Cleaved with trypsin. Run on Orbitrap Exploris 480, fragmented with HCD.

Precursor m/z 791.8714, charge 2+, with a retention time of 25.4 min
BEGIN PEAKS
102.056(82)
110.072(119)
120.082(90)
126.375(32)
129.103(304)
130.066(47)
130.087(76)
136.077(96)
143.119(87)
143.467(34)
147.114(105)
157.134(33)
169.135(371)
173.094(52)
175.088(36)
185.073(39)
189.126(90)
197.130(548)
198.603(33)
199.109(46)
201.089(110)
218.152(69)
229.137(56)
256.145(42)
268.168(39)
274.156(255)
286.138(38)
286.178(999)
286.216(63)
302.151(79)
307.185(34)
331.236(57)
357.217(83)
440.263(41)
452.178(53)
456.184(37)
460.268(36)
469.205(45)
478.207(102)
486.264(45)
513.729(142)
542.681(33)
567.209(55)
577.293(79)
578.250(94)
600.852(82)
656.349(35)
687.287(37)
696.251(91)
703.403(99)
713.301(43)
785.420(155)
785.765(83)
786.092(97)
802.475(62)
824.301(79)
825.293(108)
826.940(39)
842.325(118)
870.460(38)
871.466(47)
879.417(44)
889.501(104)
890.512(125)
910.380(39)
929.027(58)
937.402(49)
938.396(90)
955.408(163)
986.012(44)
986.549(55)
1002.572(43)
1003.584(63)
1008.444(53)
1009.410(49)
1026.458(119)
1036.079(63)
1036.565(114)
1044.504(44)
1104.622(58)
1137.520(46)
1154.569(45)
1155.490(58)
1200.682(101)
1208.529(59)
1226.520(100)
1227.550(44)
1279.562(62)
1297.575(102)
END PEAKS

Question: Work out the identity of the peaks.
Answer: 102.056 is imm E, 189.126 is y2, 268.168 is y3-H2O, 286.178 is y3, 357.217 is y4, 452.178 is b5-NH3, 469.205 is b5, 567.209 is b6-NH3, 696.251 is b7-NH3, 713.301 is PEDEEI internal, 824.301 is b8-H2O, 825.293 is b8-NH3, 842.325 is b8, 870.460 is y9, 937.402 is b9-H2O, 938.396 is b9-NH3, 955.408 is b9, 1008.444 is b10-H2O, 1009.410 is b10-NH3, 1026.458 is b10, 1155.490 is b11, 1208.529 is b12-H2O, 1226.520 is b12, 1279.562 is b13-H2O, 1297.575 is b13

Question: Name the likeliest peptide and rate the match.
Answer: QGGPEDEEIAEAAPVA, 0.99

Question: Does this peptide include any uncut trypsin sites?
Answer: There are none.